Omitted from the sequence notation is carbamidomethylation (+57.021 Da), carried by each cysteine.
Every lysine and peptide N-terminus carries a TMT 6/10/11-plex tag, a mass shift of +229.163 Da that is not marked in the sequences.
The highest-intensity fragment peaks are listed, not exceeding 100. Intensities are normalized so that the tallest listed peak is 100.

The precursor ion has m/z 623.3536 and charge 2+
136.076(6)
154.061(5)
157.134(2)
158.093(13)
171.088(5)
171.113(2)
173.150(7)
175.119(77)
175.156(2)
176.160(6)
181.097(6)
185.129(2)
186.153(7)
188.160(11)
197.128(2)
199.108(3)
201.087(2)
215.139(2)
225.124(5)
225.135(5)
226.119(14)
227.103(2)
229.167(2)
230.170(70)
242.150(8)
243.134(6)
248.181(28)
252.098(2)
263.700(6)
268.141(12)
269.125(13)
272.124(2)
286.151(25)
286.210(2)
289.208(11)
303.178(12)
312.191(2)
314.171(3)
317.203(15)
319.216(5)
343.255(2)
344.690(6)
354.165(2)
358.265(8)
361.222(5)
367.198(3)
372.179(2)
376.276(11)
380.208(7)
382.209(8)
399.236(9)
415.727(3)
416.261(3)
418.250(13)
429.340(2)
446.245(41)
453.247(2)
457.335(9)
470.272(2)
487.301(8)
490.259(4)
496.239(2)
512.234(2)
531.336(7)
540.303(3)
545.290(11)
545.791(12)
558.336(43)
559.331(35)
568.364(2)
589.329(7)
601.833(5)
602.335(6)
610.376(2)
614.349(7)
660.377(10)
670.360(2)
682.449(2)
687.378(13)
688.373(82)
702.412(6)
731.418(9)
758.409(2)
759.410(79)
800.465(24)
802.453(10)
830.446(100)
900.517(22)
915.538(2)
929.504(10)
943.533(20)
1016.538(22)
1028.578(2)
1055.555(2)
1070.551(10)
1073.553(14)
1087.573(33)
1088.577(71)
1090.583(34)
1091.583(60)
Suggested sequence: SELEAALQR
Estimated confidence: very high
Modifications: only the fixed ones
Calculated mass: 1244.6928 Da
Mass error: -0.1 ppm
From protein: Keratin, type II cytoskeletal 8 (KRT8, P05787)
Assigned peaks: 830.446 (b6); 688.373 (b4); 759.410 (b5); 175.119 (y1); 230.170 (whole tag); 558.336 (y5); 446.245 (b2); 559.331 (b3); 286.151 (y2-NH3); 800.465 (y7); 943.533 (b7); 317.203 (b1); 687.378 (y6); 418.250 (a2); 158.093 (y1-NH3); 303.178 (y2); 289.208 (a1); 929.504 (y8); 660.377 (a4); 802.453 (a6); 399.236 (y3-NH3); 731.418 (a5); 242.150 (int. LQ); 487.301 (y4); 614.349 (precursor-H2O^2); 531.336 (a3); 243.134 (int. EL); 225.124 (int. EL-H2O); 416.261 (y3); 314.171 (int. LEA); 157.134 (int. AL-CO); 470.272 (y4-NH3); 670.360 (b4-H2O); 272.124 (int. EAA); 215.139 (int. EL-CO); 354.165 (int. ELE-H2O); 185.129 (int. AL); 915.538 (a7); 372.179 (int. ELE); 201.087 (int. EA)

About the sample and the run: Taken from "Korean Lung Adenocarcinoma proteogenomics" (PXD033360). The sample was prepared from Homo sapiens. The sample: material: lung tissue; clinical group: never-smoker lung adenocarcinoma without EGFR or ALK alteration; extract: tryptic peptides, high-pH reversed-phase fraction, global proteome; fraction: 2. Protein cleavage by trypsin. For these measurements the instrument was Q Exactive and fragmentation was done by HCD.